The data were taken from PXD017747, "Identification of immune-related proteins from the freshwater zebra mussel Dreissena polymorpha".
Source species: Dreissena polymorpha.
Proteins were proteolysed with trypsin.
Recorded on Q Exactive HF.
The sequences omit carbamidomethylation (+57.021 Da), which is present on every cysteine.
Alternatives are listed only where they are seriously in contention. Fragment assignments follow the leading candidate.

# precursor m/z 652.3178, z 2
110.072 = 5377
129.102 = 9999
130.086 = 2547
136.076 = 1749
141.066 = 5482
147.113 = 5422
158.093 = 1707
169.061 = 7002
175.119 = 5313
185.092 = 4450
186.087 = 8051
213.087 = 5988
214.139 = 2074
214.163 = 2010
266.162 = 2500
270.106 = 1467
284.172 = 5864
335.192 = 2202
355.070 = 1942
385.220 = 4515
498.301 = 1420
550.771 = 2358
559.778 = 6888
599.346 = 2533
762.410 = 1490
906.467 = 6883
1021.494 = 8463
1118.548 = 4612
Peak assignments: [(147.113, "y1 +K"), (284.172, "y2 +H"), (385.220, "y3 +T"), (498.301, "y4 +I"), (599.346, "y5 +T"), (762.410, "y6 +Y"), (906.467, "y8 +GS"), (1021.494, "y9 +D"), (1118.548, "y10 +P"), (559.778, "y10²⁺"), (186.087, "b2 +AN"), (129.102, "y1-H2O"), (130.086, "y1-NH3"), (266.162, "y2-H2O"), (550.771, "y10-H2O²⁺"), (169.061, "b2-NH3"), (158.093, "a2"), (185.092, "PD-CO internal"), (213.087, "PD internal"), (270.106, "PDG internal"), (110.072, "immonium H"), (136.076, "immonium Y")]
Call: ANPDGSYTITHK, probability 99%
Modified residues: none
Calculated mass: 1302.6204 Da
Explained intensity: 84%
Cleavages seen: 9 of 11
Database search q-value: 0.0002
Protein's organism: Dreissena polymorpha
Precursor neutral mass: 1302.621 Da
Order not fixed by the main ion series: A1-N2, G5-S6